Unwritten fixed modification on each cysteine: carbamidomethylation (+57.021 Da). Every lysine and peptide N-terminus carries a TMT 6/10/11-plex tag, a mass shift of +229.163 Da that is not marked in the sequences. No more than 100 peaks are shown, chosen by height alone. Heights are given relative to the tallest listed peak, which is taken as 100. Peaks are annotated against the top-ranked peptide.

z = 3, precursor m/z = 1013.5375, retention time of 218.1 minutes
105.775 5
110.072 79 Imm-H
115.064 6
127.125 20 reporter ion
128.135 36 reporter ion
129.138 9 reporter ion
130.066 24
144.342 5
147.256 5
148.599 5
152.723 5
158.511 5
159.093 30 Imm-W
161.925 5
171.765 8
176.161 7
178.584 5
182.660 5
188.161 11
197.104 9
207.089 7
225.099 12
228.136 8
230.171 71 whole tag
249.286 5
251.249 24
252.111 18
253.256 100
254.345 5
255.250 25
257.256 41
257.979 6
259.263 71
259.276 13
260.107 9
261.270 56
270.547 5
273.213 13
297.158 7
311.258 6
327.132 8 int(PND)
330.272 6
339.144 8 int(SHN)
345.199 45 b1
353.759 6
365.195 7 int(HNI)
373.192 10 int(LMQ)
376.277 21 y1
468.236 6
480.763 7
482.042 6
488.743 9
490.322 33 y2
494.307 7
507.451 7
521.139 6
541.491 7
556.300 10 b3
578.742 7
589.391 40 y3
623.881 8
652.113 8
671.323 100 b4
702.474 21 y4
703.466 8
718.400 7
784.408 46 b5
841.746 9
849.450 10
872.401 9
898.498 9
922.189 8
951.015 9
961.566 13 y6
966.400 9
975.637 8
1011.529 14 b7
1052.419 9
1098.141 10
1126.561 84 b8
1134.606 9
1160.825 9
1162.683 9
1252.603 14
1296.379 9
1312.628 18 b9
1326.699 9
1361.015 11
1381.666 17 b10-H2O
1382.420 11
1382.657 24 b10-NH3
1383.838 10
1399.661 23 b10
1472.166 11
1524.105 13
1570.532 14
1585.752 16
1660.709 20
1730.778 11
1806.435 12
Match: DPNDILNDWSHNINSLMQLVNK (high, 99%)
Formula: C127[13C]8H214N34[15N]2O41S | Calculated mass: 3037.5697 Da | Explained intensity: 46% | Bond coverage: 13 of 21 | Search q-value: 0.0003 | Protein: 26S proteasome regulatory subunit N5 (MGAL_10B047561, A0A8B6H6R5) | Protein positions: 345-366 | Taxon: Mytilus galloprovincialis | Precursor neutral mass: 3037.591 Da | Stretches of unproven order: P2-N3, L6-N7, H11-L16, M17-Q18

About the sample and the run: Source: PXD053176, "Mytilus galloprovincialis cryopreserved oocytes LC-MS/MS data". The biological material was derived from Mytilus galloprovincialis. Sample details: material: oocytes; multiplexed conditions: seawater control, DMSO 1.5 M, ethylene glycol 1.5 M, each cryoprotectant with flash freezing or monitored slow freezing; fraction: 8. The sample was digested using trypsin. Spectra were acquired on LTQ Orbitrap Elite.